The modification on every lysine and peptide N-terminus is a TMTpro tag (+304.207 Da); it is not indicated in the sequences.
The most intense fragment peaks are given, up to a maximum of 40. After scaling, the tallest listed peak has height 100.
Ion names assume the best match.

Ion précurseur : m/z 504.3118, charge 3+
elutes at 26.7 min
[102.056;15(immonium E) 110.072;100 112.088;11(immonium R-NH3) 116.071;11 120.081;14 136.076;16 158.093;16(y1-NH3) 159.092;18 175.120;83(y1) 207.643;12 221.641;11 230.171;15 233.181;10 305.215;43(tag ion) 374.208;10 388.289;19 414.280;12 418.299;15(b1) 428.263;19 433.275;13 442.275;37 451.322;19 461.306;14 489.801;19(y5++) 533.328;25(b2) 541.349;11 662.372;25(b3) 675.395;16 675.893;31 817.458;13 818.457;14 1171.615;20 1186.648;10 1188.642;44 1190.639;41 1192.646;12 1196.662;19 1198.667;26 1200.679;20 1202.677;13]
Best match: LDELKER
Assignment confidence: likely, 70%
Other contenders: LDEELKR - unlikely, 20%
Different peptides fit this precursor.
Observed mass: 1509.914 Da

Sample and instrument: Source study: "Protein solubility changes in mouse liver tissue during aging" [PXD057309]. The specimen is from Mus musculus. The study examines how protein solubility changes in mouse liver with age, profiling soluble and insoluble (insolubilome) protein fractions. Liver tissue fractions from mice of different ages were TMT 18-plex labelled, pooled and fractionated, so each run holds all conditions. Digestion was done with trypsin. The instrument was Orbitrap Exploris 480, and the fragmentation method was HCD.